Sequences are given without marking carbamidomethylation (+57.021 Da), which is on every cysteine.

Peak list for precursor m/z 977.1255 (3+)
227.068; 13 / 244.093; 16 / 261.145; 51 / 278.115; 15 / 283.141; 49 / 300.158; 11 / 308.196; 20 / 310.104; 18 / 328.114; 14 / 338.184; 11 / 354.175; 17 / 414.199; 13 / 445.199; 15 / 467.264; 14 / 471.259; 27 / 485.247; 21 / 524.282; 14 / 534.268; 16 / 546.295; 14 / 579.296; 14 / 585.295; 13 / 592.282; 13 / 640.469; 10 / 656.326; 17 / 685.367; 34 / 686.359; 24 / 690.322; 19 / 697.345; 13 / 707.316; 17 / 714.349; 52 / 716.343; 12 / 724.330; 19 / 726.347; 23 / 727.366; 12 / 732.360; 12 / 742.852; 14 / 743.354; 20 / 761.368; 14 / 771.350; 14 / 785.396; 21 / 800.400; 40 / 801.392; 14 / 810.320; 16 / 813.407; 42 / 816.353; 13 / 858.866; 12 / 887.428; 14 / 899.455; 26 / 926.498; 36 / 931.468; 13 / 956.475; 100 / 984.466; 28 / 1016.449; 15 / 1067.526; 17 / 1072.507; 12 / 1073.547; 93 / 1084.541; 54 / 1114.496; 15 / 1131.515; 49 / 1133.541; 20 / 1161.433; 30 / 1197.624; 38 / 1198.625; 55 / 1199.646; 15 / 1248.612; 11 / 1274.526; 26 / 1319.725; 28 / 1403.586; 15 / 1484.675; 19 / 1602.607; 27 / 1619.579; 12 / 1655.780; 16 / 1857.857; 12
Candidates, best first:
#1 IGAGDLEDCDDIEDTLLQGVDSLFYR [fairly high]
Monoisotopic mass: 2928.3335 Da | Mass error: +7.2 ppm | Explained intensity: 33% | Bond coverage: 14 of 25 | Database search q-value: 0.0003 | Neutral mass: 2928.355 Da
Labelled peaks:
ion	m/z
internal AGD	244.09
y(2)	338.18
b(5)	414.20
y(3)	485.25
y(9)-NH3^2	534.27
b(7)	656.33
y(5)	685.37
a(8)	743.35
b(8)	771.35
y(6)	800.40
y(7)	899.46
y(8)	956.48
y(9)-NH3	1067.53
y(9)	1084.54
b(11)	1161.43
y(10)	1197.62
y(10)+i	1198.63
b(12)	1274.53
b(13)	1403.59

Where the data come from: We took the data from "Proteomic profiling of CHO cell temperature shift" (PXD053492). Source organism: Cricetulus griseus. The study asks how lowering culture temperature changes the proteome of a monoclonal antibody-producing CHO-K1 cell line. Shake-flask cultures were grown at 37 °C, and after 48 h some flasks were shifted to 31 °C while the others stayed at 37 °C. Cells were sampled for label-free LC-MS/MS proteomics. Experimental condition: strain: CHO-K1 (monoclonal antibody producing); material: cells; medium: SFM-II; treatment: temperature shift to 31 °C. The digesting enzyme was trypsin. How were the spectra acquired? On Orbitrap Eclipse, using HCD.